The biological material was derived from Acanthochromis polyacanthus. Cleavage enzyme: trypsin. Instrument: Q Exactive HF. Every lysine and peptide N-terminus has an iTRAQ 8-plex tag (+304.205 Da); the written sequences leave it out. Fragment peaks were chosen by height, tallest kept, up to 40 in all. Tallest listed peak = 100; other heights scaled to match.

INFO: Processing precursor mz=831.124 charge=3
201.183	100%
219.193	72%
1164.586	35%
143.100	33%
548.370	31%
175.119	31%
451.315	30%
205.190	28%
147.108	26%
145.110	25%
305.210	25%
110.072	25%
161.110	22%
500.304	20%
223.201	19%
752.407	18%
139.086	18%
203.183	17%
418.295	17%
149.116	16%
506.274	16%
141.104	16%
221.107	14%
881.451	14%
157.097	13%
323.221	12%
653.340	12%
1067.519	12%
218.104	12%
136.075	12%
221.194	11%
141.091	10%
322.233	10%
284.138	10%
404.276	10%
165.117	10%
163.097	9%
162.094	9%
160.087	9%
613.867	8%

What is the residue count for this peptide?
It contains 15 residues.

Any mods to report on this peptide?
None to report.

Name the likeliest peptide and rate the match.
KFDLNTPWEVFPAYR, probability 0.99

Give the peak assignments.
imm. Y = 136.08 | y1 = 175.12 | whole tag = 305.21 | b3++ = 500.30 | y4 = 506.27 | b5++ = 613.87 | y5 = 653.34 | y6 = 752.41 | y7 = 881.45 | y8 = 1067.52 | y9 = 1164.59

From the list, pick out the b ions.
b3 and b5.

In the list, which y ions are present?
y1, y4, y5, y6, y7, y8 and y9.

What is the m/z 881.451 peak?
m/z 881.451 corresponds to y7, i.e. the last 7 residues (EVFPAYR), charge 1+.